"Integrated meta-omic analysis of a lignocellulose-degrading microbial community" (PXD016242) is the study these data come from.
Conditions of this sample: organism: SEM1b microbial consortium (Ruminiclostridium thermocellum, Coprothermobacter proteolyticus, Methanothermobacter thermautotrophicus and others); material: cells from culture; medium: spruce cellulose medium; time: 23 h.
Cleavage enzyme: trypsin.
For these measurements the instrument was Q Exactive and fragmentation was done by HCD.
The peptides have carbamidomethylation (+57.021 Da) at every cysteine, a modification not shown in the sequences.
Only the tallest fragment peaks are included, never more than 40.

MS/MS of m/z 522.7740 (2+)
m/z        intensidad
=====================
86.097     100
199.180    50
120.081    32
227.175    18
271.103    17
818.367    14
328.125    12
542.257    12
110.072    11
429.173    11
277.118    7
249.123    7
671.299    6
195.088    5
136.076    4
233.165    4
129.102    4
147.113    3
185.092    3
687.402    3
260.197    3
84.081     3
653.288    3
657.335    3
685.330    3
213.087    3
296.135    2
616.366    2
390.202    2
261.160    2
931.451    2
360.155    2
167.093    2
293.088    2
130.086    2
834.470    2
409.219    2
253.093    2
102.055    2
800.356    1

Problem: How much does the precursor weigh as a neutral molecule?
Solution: 1043.533 Da; that is (m/z − 1.00728) times 2.

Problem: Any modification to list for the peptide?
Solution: Modifications to report: none.

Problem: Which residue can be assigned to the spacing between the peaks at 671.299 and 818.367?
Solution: A difference of 147.068 is observed; it matches phenylalanine (F), residue mass 147.068.

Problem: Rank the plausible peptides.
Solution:
1) LLFELTGHD - firm

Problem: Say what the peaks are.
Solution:
* 86.097 = imm(L/I)
* 102.055 = imm(E)
* 110.072 = imm(H)
* 120.081 = imm(F)
* 167.093 = internal GH-CO
* 195.088 = internal GH
* 199.180 = a2
* 227.175 = b2
* 233.165 = internal LF-CO
* 249.123 = internal FE-CO
* 253.093 = y2-H2O
* 261.160 = internal LF
* 271.103 = y2
* 277.118 = internal FE
* 296.135 = internal TGH
* 328.125 = y3
* 390.202 = internal LFE
* 409.219 = internal LTGH
* 429.173 = y4
* 542.257 = y5
* 616.366 = b5
* 653.288 = y6-H2O
* 671.299 = y6
* 800.356 = y7-H2O
* 818.367 = y7
* 931.451 = y8

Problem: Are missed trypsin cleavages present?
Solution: Zero missed sites.

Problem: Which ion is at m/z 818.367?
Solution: The peak at m/z 818.367 belongs to y7, i.e. the last 7 residues (FELTGHD), charge 1+.